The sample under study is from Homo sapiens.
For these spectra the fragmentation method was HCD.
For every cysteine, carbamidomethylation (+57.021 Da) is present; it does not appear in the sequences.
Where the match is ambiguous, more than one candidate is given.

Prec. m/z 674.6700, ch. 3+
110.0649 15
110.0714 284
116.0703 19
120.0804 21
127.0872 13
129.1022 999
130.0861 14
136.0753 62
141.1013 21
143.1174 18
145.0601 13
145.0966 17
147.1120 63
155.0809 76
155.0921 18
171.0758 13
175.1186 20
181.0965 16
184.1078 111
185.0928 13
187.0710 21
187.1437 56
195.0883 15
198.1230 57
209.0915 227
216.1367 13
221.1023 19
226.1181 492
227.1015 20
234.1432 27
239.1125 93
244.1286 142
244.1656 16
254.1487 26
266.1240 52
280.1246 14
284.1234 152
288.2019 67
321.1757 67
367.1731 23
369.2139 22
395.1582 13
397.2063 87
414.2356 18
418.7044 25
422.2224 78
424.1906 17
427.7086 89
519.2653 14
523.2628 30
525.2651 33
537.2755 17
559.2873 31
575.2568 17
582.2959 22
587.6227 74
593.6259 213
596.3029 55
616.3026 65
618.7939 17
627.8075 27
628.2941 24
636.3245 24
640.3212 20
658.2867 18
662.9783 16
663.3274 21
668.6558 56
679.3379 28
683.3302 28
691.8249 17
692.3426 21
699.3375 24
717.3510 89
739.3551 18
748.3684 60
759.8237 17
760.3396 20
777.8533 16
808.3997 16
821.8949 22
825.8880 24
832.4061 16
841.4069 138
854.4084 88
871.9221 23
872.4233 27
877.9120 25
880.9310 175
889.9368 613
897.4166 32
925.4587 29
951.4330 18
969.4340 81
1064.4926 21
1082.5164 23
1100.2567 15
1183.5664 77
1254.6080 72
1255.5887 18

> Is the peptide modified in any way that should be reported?
No, none.

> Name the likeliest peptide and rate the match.
DKPGELQATLDHTGHTSSK (prob. 99%)

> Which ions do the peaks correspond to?
147.1120,y1
234.1432,y2
321.1757,y3
422.2224,y4
559.2873,y5
616.3026,y6
717.3510,y7
854.4084,y8
427.7086,y8++
969.4340,y9
1082.5164,y10
1183.5664,y11
1254.6080,y12
627.8075,y12++
748.3684,y14++
841.4069,y16++
889.9368,y17++
593.6259,y17+++
636.3245,y18+++
244.1286,b2
640.3212,b6
129.1022,y1-H2O
130.0861,y1-NH3
699.3375,y7-H2O
418.7044,y8-H2O++
951.4330,y9-H2O
618.7939,y12-H2O++
832.4061,y16-H2O++
880.9310,y17-H2O++
226.1181,b2-H2O
227.1015,b2-NH3
216.1367,a2
668.6558,precursor-H2O+++
127.0872,internal-PG-CO
155.0809,internal-PG
187.0710,internal-GE
195.0883,internal-GH
221.1023,internal-HT-H2O
239.1125,internal-HT
284.1234,internal-PGE
397.2063,internal-PGEL
414.2356,internal-LQAT
525.2651,internal-PGELQ
596.3029,internal-PGELQA
110.0714,immonium H